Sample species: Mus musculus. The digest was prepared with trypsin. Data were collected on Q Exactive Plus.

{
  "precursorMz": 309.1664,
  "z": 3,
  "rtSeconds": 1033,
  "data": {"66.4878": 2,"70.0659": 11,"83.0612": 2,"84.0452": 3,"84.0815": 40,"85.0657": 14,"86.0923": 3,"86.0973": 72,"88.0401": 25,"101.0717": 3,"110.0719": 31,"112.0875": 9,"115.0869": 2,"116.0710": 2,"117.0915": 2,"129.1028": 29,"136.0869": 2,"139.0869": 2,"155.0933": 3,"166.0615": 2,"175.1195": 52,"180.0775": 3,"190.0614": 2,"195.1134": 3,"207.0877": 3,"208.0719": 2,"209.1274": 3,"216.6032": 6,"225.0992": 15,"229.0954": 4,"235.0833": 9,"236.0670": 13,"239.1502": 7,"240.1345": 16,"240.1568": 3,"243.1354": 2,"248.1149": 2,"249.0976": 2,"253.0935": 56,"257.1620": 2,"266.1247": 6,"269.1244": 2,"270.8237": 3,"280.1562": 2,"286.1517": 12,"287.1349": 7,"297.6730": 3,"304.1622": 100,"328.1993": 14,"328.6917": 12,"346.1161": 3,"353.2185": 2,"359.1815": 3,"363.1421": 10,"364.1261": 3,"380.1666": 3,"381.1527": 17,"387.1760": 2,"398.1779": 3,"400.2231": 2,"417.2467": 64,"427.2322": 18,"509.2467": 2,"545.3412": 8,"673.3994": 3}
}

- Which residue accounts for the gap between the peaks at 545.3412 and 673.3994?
  The interval measures 128.0582 and matches glutamine (Q), residue mass 128.0586.

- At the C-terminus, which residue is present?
  Arginine (R).

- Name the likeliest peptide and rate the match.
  {"DHQKLER": 0.99}

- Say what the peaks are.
  304.16: y2+, 86.10: immonium L/I, 417.25: y3+, 253.09: b2+, 175.12: y1+, 84.08: immonium K-NH3, 110.07: immonium H, 88.04: a1+, 381.15: b3+, 225.10: a2+, 328.20: y5-H2O++, 328.69: y5-NH3++, 286.15: y2-H2O+, 363.14: b3-H2O+, 235.08: b2-H2O+, 112.09: immonium R-NH3, 545.34: y4+, 287.13: y2-NH3+, 266.12: int(HQ), 84.05: immonium E-H2O, 270.82: y6+++, 673.40: y5+, 101.07: immonium Q, 364.13: b3-NH3+, 209.13: y3++, 257.16: int(QK), 243.14: int(LE), 509.25: b4+, 400.22: y3-NH3+